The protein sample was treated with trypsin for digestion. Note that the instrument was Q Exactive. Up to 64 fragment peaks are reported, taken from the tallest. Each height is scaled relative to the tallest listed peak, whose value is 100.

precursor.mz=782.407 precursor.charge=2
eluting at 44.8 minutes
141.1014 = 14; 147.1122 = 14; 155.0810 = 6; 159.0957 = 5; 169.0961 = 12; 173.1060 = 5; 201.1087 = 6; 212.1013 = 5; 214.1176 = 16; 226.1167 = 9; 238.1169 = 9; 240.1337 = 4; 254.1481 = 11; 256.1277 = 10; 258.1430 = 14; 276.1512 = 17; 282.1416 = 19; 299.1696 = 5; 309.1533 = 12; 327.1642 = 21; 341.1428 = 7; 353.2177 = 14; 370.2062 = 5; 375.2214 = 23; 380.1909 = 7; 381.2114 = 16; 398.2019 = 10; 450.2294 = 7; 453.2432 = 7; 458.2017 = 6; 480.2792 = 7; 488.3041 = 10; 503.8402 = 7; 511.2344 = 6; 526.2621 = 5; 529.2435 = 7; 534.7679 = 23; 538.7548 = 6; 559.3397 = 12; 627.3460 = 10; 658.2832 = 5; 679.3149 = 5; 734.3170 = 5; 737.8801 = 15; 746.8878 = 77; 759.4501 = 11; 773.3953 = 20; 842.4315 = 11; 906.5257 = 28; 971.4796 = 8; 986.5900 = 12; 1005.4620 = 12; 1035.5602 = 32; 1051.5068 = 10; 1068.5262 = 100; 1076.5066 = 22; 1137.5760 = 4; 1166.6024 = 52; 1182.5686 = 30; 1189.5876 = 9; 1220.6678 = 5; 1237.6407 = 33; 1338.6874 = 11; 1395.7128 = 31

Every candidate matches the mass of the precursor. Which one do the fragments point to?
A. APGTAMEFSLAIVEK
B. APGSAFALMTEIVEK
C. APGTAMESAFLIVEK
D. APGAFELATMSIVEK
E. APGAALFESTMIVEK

A, peptide APGTAMEFSLAIVEK.

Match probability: 99%
Ion assignments: 746.8878 y14(2+) | 1166.6024 y10 | 1237.6407 y11 | 1035.5602 y9 | 1395.7128 y13 | 906.5257 y8 | 375.2214 y3 | 1076.5066 b11 | 327.1642 b4 | 773.3953 precursor-H2O(2+) | 276.1512 y2 | 737.8801 y14-H2O(2+) | 141.1014 a2 | 147.1122 y1 | 258.1430 y2-H2O | 309.1533 b4-H2O | 559.3397 y5 | 1005.4620 b10 | 169.0961 b2 | 1338.6874 y12 | 759.4501 y7 | 488.3041 y4 | 398.2019 b5 | 256.1277 internal PGT | 238.1169 internal PGT-H2O | 1189.5876 b12 | 226.1167 b3 | 380.1909 b5-H2O | 529.2435 b6 | 155.0810 internal PG | 458.2017 internal PGTAM | 511.2344 b6-H2O | 299.1696 a4 | 370.2062 a5 | 658.2832 b7